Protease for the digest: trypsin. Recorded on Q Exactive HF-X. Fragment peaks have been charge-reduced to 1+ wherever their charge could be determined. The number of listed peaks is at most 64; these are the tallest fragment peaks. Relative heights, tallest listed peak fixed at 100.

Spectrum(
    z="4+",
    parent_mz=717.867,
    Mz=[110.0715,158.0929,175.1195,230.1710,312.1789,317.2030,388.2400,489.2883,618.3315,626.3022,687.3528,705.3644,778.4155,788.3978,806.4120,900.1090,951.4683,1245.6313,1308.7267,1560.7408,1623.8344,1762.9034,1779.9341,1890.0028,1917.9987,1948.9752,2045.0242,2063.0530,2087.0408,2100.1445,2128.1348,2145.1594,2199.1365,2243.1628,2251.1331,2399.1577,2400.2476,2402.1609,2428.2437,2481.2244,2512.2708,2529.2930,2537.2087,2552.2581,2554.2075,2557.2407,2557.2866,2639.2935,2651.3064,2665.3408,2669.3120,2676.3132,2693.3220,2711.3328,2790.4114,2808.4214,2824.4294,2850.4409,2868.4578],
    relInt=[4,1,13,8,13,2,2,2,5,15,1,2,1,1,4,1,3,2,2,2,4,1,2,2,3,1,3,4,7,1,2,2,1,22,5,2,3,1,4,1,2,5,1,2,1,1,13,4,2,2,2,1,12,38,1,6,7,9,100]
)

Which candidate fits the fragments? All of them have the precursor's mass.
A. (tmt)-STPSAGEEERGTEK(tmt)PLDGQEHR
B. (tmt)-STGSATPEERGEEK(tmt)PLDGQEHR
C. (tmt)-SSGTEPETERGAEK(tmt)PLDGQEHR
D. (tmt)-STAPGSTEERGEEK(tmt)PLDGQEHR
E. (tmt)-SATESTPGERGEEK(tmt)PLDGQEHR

Option E. Looking at matched b and y ions, we get 13 for A, 16 for B, 14 for C, 17 for D and 24 for E.

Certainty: secure, 99%
Identified fragments:
- 175.1195: y1
- 312.1789: y2
- 626.3022: y5
- 951.4683: y8
- 1308.7267: y9
- 1623.8344: y12
- 1779.9341: y13
- 2063.0530: y16
- 2251.1331: y18
- 2481.2244: y20
- 2552.2581: y21
- 317.2030: b1
- 388.2400: b2
- 489.2883: b3
- 618.3315: b4
- 705.3644: b5
- 806.4120: b6
- 1245.6313: b10
- 1560.7408: b13
- 1917.9987: b14
- 2128.1348: b16
- 2243.1628: b17
- 2428.2437: b19
- 2557.2866: b20
- 158.0929: y1-17
- 1762.9034: y13-17
- 1948.9752: y15-17
- 687.3528: b5-18
- 788.3978: b6-18
- 2676.3132: b21-18
- 778.4155: a6
- 1890.0028: a14
- 2100.1445: a16
- 2400.2476: a19
- 2529.2930: a20
- 2868.4578: precursor
- 110.0715: imm(H)
- 230.1710: cleaved tag